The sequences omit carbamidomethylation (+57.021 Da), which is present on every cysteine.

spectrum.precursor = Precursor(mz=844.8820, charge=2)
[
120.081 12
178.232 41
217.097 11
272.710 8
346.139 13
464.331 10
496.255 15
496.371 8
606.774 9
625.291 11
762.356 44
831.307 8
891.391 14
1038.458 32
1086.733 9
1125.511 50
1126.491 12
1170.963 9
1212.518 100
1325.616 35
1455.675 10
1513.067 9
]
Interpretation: FSELSSFEHEYGTR (prob. 0.99)
Precursor mass error: +1.0 ppm
Share of listed intensity explained: 74%
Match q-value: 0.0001
Protein: Hrp65 protein-like (LOC113497793, A0A7E5VYF5)
Position in protein: 472-485
Species: Trichoplusia ni
Precursor neutral mass: 1687.749 Da
Annotated peaks: 1212.518 (y10) | 1125.511 (y9) | 762.356 (y6) | 1325.616 (y11) | 1038.458 (y8) | 496.255 (y4) | 891.391 (y7) | 346.139 (b3-H2O) | 120.081 (F immonium) | 625.291 (y5) | 217.097 (b2-H2O) | 606.774 (y10^2)

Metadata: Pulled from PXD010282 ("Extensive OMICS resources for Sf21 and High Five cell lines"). Species listed for the study: Spodoptera frugiperda and Trichoplusia ni. Recorded for this sample: strain: High Five; material: cells; extract: tryptic peptides, high pH reversed-phase prefractionated; method: MaxQuant Andromeda peak list, HCD FTMS. Proteolytic enzyme: trypsin. Peaks come from MaxQuant's processed lists, in which most multiply charged fragments are given as 1+.